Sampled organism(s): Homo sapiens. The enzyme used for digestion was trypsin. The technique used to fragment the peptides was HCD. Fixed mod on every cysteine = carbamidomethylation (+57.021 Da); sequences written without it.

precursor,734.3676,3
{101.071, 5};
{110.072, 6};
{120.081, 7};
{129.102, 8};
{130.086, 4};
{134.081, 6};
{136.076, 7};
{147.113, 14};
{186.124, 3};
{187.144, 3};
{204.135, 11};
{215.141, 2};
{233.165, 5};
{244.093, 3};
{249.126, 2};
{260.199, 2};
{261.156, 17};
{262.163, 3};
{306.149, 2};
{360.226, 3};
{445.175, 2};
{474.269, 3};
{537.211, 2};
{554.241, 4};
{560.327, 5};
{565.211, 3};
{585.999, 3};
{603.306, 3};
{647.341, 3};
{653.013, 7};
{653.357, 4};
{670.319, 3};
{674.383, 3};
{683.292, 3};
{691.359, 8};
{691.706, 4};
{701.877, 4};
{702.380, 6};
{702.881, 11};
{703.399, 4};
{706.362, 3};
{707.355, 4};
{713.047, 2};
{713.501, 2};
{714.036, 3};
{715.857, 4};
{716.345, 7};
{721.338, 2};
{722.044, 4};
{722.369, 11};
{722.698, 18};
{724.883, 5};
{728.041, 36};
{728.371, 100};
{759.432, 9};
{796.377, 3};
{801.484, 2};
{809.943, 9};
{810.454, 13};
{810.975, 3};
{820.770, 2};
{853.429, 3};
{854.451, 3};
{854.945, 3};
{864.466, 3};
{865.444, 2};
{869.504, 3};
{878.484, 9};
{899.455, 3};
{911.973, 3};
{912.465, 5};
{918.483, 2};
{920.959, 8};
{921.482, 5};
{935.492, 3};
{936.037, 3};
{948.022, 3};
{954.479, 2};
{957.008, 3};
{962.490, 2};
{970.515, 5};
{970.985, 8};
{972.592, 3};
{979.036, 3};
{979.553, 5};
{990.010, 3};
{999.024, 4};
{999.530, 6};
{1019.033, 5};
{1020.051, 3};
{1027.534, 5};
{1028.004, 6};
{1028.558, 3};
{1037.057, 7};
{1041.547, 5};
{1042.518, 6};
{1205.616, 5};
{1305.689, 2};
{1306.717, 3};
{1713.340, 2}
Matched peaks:
* 147.113 = y1 +K
* 204.135 = y2 +G
* 261.156 = y3 +G
* 360.226 = y4 +V
* 474.269 = y5 +N
* 560.327 = y11++
* 674.383 = y13++ +VE
* 702.881 = y14++ +G
* 759.432 = y15++ +I
* 809.943 = y16++ +T
* 878.484 = y17++ +H
* 935.492 = y18++ +N
* 979.036 = y19++ +S
* 653.013 = y19+++
* 691.359 = y20+++ +D
* 970.985 = b18++
* 1028.004 = b20++ +GG
* 129.102 = y1-H2O
* 130.086 = y1-NH3
* 186.124 = y2-H2O
* 970.515 = y19-NH3++
* 1027.534 = y20-H2O++
* 565.211 = b5-H2O
* 728.371 = prec-H2O+++
* 187.144 = internal-TI-CO
* 215.141 = internal-TI
* 110.072 = Imm-H
* 120.081 = Imm-F
ID: Q[Deamidated]DSNHTIGVEFGSRVVNVGGK
Confidence: favoured
Other contenders: QDSN[Deamidated]HTIGVEFGSRVVNVGGK - outside chance
Source protein: Ras-related protein Rab-4B (RAB4B, P61018)
Position in protein: 35-55
Species: Homo sapiens